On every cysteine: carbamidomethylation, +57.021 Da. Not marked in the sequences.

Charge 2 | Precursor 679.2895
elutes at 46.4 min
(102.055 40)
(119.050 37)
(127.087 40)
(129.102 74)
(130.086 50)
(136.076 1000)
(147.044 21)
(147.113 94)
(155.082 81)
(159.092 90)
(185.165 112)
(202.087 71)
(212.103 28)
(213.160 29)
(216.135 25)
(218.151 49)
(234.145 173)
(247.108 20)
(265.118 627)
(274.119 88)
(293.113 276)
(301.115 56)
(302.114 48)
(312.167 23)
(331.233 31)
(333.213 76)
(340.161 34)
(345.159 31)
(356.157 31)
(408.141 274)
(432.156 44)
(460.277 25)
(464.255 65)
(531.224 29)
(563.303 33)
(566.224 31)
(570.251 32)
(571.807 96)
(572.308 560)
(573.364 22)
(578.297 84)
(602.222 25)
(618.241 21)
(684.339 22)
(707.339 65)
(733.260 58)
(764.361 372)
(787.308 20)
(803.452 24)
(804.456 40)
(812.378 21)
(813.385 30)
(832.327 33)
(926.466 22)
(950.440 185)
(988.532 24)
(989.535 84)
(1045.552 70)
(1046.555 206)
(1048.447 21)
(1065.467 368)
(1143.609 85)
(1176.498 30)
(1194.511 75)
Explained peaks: immonium Y at 136.076, a(2) at 265.118, y(7) at 764.361, y(9) at 1065.467, b(2) at 293.113, b(3) at 408.141, y(8) at 950.440, y(2) at 234.145, y(1) at 147.113, immonium W at 159.092, int DW-28 at 274.119, y(5) at 578.297, y(3) at 333.213, y(10) at 1194.511, y(1)-18 at 129.102, y(4) at 464.255, y(6) at 707.339, int GEN at 301.115, y(1)-17 at 130.086, int DW at 302.114, int GENM at 432.156, immonium E at 102.055, int NMV at 345.159, y(10)-18 at 1176.498, y(2)-18 at 216.135, y(9)-17 at 1048.447
Sequence: YEDWGENMVSK
Reliability: 99%
Also possible: none
Formula: C59H84N14O21S; Theoretical neutral mass: 1356.5656 Da; Bonds covered: 10 of 10; From protein: Acylamino-acid-releasing enzyme (APEH, P13798); Protein positions: 209-219; Organism: Homo sapiens

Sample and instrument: Sample species: Homo sapiens. The sample: material: kidney tissue; method: LC-MS/MS, Q Exactive HF. Fragmentation was carried out by HCD.